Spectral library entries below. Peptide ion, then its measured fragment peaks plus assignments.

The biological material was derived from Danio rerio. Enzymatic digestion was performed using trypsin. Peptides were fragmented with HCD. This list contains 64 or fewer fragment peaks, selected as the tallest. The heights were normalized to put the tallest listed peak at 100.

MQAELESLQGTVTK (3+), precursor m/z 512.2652
> 157.134, Intensität 40
> 173.093, Intensität 8 "int(AE-CO)"
> 173.129, Intensität 40 "int(SL-CO)"
> 185.129, Intensität 50
> 186.088, Intensität 6 "int(QG)"
> 199.072, Intensität 8
> 200.104, Intensität 8 "int(QA)"
> 201.088, Intensität 18 "int(AE)"
> 201.124, Intensität 16 "int(SL)"
> 227.222, Intensität 19
> 230.150, Intensität 14 "y2-H2O"
> 235.144, Intensität 9
> 240.135, Intensität 14
> 242.150, Intensität 8 "int(LQ)"
> 243.081, Intensität 11 "b2-NH3"
> 243.135, Intensität 15 "int(EL)"
> 248.161, Intensität 70 "y2"
> 260.107, Intensität 52 "b2"
> 260.197, Intensität 8
> 269.125, Intensität 11 "int(QGT-H2O)"
> 287.136, Intensität 8 "int(QGT)"
> 308.177, Intensität 13 "y6-H2O++"
> 312.155, Intensität 7
> 314.172, Intensität 16 "int(AEL)"
> 323.172, Intensität 12
> 329.148, Intensität 13 "int(QAE)"
> 331.145, Intensität 35 "b3"
> 341.183, Intensität 15
> 347.229, Intensität 21 "y3"
> 359.193, Intensität 7 "int(GTVT)"
> 368.193, Intensität 10
> 425.204, Intensität 10
> 432.193, Intensität 8 "a4"
> 442.231, Intensität 10 "int(QAEL)"
> 448.277, Intensität 12 "y4"
> 451.227, Intensität 7
> 452.217, Intensität 9
> 460.187, Intensität 46 "b4"
> 470.225, Intensität 10
> 479.215, Intensität 13
> 480.212, Intensität 7
> 487.251, Intensität 6
> 487.290, Intensität 12 "y5-H2O"
> 505.299, Intensität 100 "y5"
> 529.208, Intensität 8
> 545.276, Intensität 10 "a5"
> 573.272, Intensität 24 "b5"
> 575.341, Intensität 11
> 576.345, Intensität 16
> 597.333, Intensität 7
> 598.321, Intensität 6
> 615.347, Intensität 29 "y6-H2O"
> 616.332, Intensität 81 "y6-NH3"
> 633.358, Intensität 79 "y6"
> 702.315, Intensität 10 "b6"
> 738.404, Intensität 14
> 739.408, Intensität 40
> 746.441, Intensität 22 "y7"
> 771.336, Intensität 18 "b7-H2O"
> 789.346, Intensität 10 "b7"
> 833.473, Intensität 29 "y8"
> 837.477, Intensität 10
> 838.477, Intensität 41
> 909.514, Intensität 36
Chance of being right: 99%

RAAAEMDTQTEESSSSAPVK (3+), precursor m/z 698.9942
> 169.134, Intensität 10 "int(PV-CO)"
> 185.093, Intensität 7
> 197.129, Intensität 8 "int(PV)"
> 199.071, Intensität 12
> 203.104, Intensität 10 "int(TE-CO)"
> 212.103, Intensität 12 "int(TQ-H2O)"
> 226.083, Intensität 11
> 227.227, Intensität 19
> 230.114, Intensität 14 "int(TQ)"
> 231.098, Intensität 15 "int(TE)"
> 244.094, Intensität 9
> 247.076, Intensität 8 "int(MD)"
> 325.225, Intensität 8 "y3-H2O"
> 343.235, Intensität 73 "y3"
> 370.221, Intensität 14 "b4"
> 414.273, Intensität 20 "y4"
> 414.689, Intensität 8 "b8-H2O++"
> 423.202, Intensität 11
> 423.697, Intensität 13 "b8++"
> 499.263, Intensität 48 "b5"
> 501.305, Intensität 12 "y5"
> 529.240, Intensität 24 "b10-H2O++"
> 537.521, Intensität 14
> 537.772, Intensität 15
> 538.247, Intensität 10 "b10++"
> 544.534, Intensität 8
> 548.788, Intensität 11
> 549.037, Intensität 11
> 588.338, Intensität 18 "y6"
> 593.766, Intensität 8 "b11-H2O++"
> 628.346, Intensität 10
> 630.304, Intensität 37 "b6"
> 635.338, Intensität 8
> 656.338, Intensität 44
> 666.820, Intensität 7 "y13-H2O++"
> 675.368, Intensität 28 "y7"
> 677.320, Intensität 9
> 683.321, Intensität 10
> 683.568, Intensität 10
> 683.818, Intensität 17
> 687.071, Intensität 15
> 687.330, Intensität 7
> 687.821, Intensität 7
> 688.070, Intensität 22
> 688.324, Intensität 15
> 690.827, Intensität 8
> 691.577, Intensität 8
> 694.584, Intensität 12
> 694.833, Intensität 19
> 695.083, Intensität 18
> 745.331, Intensität 100 "b7"
> 755.036, Intensität 7
> 762.402, Intensität 46 "y8"
> 802.355, Intensität 7
> 828.367, Intensität 18 "b8-H2O"
> 846.380, Intensität 37 "b8"
> 873.433, Intensität 7 "y9-H2O"
> 891.443, Intensität 47 "y9"
> 946.448, Intensität 10 "a9"
> 974.438, Intensität 40 "b9"
> 1020.488, Intensität 25 "y10"
> 1057.474, Intensität 11 "b10-H2O"
> 1121.537, Intensität 31 "y11"
> 1204.533, Intensität 9 "b11"
Chance of being right: 99%

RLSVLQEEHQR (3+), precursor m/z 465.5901
> 147.113, Intensität 10
> 155.082, Intensität 3
> 158.093, Intensität 4 "y1-NH3"
> 175.120, Intensität 21 "y1"
> 176.603, Intensität 3
> 219.111, Intensität 5
> 220.622, Intensität 16 "y3++"
> 227.214, Intensität 7
> 227.230, Intensität 7
> 235.119, Intensität 4
> 241.083, Intensität 4
> 242.151, Intensität 3 "int(LQ)"
> 247.622, Intensität 8
> 249.099, Intensität 5
> 270.193, Intensität 4 "b2"
> 276.138, Intensität 10 "y4-H2O++"
> 283.141, Intensität 19
> 285.145, Intensität 4 "y4++"
> 286.152, Intensität 6 "y2-NH3"
> 297.157, Intensität 3
> 303.178, Intensität 21 "y2"
> 339.215, Intensität 4 "b3-H2O"
> 340.660, Intensität 6 "y5-H2O++"
> 357.226, Intensität 23 "b3"
> 398.533, Intensität 4
> 404.690, Intensität 7 "y6-H2O++"
> 405.179, Intensität 10 "y6-NH3++"
> 423.212, Intensität 4 "y3-NH3"
> 428.299, Intensität 42 "a4"
> 435.242, Intensität 25
> 437.215, Intensität 5
> 440.237, Intensität 37 "y3"
> 441.732, Intensität 7
> 456.253, Intensität 6
> 456.294, Intensität 100 "b4"
> 456.749, Intensität 5
> 459.915, Intensität 14 "prec-NH3+++"
> 490.258, Intensität 5
> 541.384, Intensität 24 "a5"
> 542.333, Intensität 5
> 551.269, Intensität 7 "y4-H2O"
> 569.282, Intensität 33 "y4"
> 569.378, Intensität 58 "b5"
> 579.365, Intensität 3
> 586.405, Intensität 7
> 632.314, Intensität 4
> 669.443, Intensität 5 "a6"
> 680.311, Intensität 9 "y5-H2O"
> 681.300, Intensität 4 "y5-NH3"
> 697.436, Intensität 18 "b6"
> 698.323, Intensität 52 "y5"
> 745.400, Intensität 5
> 791.346, Intensität 10
> 792.331, Intensität 4
> 798.487, Intensität 7 "a7"
> 808.372, Intensität 6 "y6-H2O"
> 809.358, Intensität 28 "y6-NH3"
> 826.384, Intensität 28 "y6"
> 826.483, Intensität 10 "b7"
> 904.433, Intensität 3
> 927.529, Intensität 5 "a8"
> 939.465, Intensität 5 "y7"
> 955.524, Intensität 9 "b8"
> 979.509, Intensität 6
Chance of being right: 99%

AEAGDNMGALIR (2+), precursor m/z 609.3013
> 129.066, Intensität 7 "int(AG)"
> 141.066, Intensität 3
> 155.082, Intensität 20
> 173.092, Intensität 85 "a2"
> 175.119, Intensität 31 "y1"
> 183.077, Intensität 4 "b2-H2O"
> 183.113, Intensität 3
> 201.087, Intensität 97 "b2"
> 201.124, Intensität 9
> 227.216, Intensität 3
> 229.119, Intensität 6
> 230.078, Intensität 4 "int(DN)"
> 242.150, Intensität 4 "int(GAL)"
> 244.093, Intensität 7 "int(AGD)"
> 271.177, Intensität 4 "y2-NH3"
> 272.125, Intensität 9 "b3"
> 286.104, Intensität 4
> 287.099, Intensität 5 "int(GDN)"
> 288.204, Intensität 15 "y2"
> 304.162, Intensität 4
> 313.115, Intensität 5
> 341.109, Intensität 5
> 355.126, Intensität 3
> 358.136, Intensität 5 "int(AGDN)"
> 384.261, Intensität 2 "y3-NH3"
> 396.152, Intensität 5
> 401.288, Intensität 14 "y3"
> 406.137, Intensität 2
> 413.179, Intensität 5
> 424.147, Intensität 8
> 426.165, Intensität 2 "b5-H2O"
> 442.157, Intensität 3
> 469.168, Intensität 2
> 472.150, Intensität 3
> 472.325, Intensität 11 "y4"
> 489.177, Intensität 4
> 495.221, Intensität 3
> 500.749, Intensität 2 "y10-NH3++"
> 529.175, Intensität 3
> 529.347, Intensität 84 "y5"
> 541.188, Intensität 2 "b6-NH3"
> 545.305, Intensität 8
> 600.209, Intensität 3
> 633.284, Intensität 3
> 634.288, Intensität 3
> 660.388, Intensität 34 "y6"
> 676.346, Intensität 12
> 745.323, Intensität 2
> 756.366, Intensität 3
> 757.406, Intensität 5 "y7-NH3"
> 761.341, Intensität 2
> 762.347, Intensität 5
> 774.431, Intensität 51 "y7"
> 872.430, Intensität 4 "y8-NH3"
> 874.428, Intensität 3
> 875.431, Intensität 7
> 889.458, Intensität 24 "y8"
> 929.452, Intensität 7 "y9-NH3"
> 946.480, Intensität 79 "y9"
> 988.516, Intensität 4
> 999.509, Intensität 3 "y10-H2O"
> 1000.492, Intensität 6 "y10-NH3"
> 1017.517, Intensität 100 "y10"
> 1128.552, Intensität 5 "y11-H2O"
Chance of being right: 99%

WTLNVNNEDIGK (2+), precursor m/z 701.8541
> 147.113, Intensität 14 "y1"
> 159.092, Intensität 100 "imm W"
> 170.061, Intensität 17
> 170.097, Intensität 12
> 175.120, Intensität 7
> 183.114, Intensität 5
> 186.124, Intensität 16 "y2-H2O"
> 187.087, Intensität 8
> 187.145, Intensität 14 "int(TL-CO)"
> 204.135, Intensität 41 "y2"
> 209.093, Intensität 4
> 214.119, Intensität 6 "int(NV)"
> 215.119, Intensität 12
> 215.139, Intensität 5 "int(TL)"
> 216.113, Intensität 10
> 227.214, Intensität 7
> 227.231, Intensität 6
> 228.135, Intensität 15 "int(LN)"
> 242.129, Intensität 18
> 243.114, Intensität 8
> 244.094, Intensität 7 "int(NE)"
> 251.122, Intensität 12
> 253.098, Intensität 21
> 260.140, Intensität 21 "a2"
> 263.103, Intensität 6
> 270.124, Intensität 38 "b2-H2O"
> 271.109, Intensität 23
> 288.135, Intensität 31 "b2"
> 317.219, Intensität 24 "y3"
> 327.204, Intensität 4 "int(LNV)"
> 329.183, Intensität 7 "int(TLN)"
> 356.197, Intensität 8
> 359.120, Intensität 5 "int(NED)"
> 383.209, Intensität 11 "b3-H2O"
> 384.191, Intensität 5
> 432.246, Intensität 19 "y4"
> 456.138, Intensität 5
> 470.241, Intensität 6
> 473.164, Intensität 19 "int(NNED)"
> 498.236, Intensität 11 "b4-NH3"
> 515.262, Intensität 5 "b4"
> 561.289, Intensität 12 "y5"
> 572.233, Intensität 5
> 586.248, Intensität 5
> 675.332, Intensität 19 "y6"
> 686.273, Intensität 7
> 772.349, Intensität 12 "y7-NH3"
> 782.332, Intensität 8
> 789.376, Intensität 56 "y7"
> 799.360, Intensität 10
> 800.351, Intensität 4
> 888.446, Intensität 36 "y8"
> 898.430, Intensität 5
> 898.556, Intensität 8
> 985.461, Intensität 12 "y9-NH3"
> 990.434, Intensität 11
> 1002.487, Intensität 49 "y9"
> 1013.459, Intensität 7
> 1098.545, Intensität 6 "y10-NH3"
> 1115.572, Intensität 51 "y10"
> 1126.543, Intensität 4
> 1199.594, Intensität 5 "y11-NH3"
> 1216.620, Intensität 26 "y11"
> 1341.668, Intensität 4
Chance of being right: 99%